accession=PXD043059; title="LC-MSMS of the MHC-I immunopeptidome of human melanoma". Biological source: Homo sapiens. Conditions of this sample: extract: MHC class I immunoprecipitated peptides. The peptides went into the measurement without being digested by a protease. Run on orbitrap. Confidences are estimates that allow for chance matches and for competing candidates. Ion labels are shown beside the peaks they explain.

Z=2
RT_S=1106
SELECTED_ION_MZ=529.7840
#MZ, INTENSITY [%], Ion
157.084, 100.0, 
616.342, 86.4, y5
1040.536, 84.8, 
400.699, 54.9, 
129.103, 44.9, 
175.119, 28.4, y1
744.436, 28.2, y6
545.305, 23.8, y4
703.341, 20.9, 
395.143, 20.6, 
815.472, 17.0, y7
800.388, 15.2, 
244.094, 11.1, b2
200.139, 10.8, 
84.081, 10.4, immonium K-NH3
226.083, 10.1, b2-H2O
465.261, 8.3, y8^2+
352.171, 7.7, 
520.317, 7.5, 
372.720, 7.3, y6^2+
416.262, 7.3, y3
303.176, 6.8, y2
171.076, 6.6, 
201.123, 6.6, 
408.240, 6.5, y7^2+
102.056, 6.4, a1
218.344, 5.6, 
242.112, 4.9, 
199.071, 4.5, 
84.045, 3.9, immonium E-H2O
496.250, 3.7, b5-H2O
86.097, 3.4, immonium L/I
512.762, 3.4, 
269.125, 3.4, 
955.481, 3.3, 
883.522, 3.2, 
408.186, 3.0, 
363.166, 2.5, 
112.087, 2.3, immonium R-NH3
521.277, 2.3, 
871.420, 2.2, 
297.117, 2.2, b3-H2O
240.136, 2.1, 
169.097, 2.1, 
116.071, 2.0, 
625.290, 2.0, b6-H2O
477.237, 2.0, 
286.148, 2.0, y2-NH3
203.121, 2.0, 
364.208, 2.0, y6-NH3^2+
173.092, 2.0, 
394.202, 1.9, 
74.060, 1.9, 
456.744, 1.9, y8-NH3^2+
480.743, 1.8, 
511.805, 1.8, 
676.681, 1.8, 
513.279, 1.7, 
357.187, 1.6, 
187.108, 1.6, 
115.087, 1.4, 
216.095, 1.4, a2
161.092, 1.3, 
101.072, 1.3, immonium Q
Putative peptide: ENAKAEIQR - very strong
Elemental formula: C43H75N15O16; Precursor mass error: +1.7 ppm; Bond coverage: 8 of 8; Source protein: Centrosomal protein POC5 (POC5, Q8NA72); Protein's organism: Homo sapiens; Precursor neutral mass: 1057.553 Da; Order not shown by the fragments: none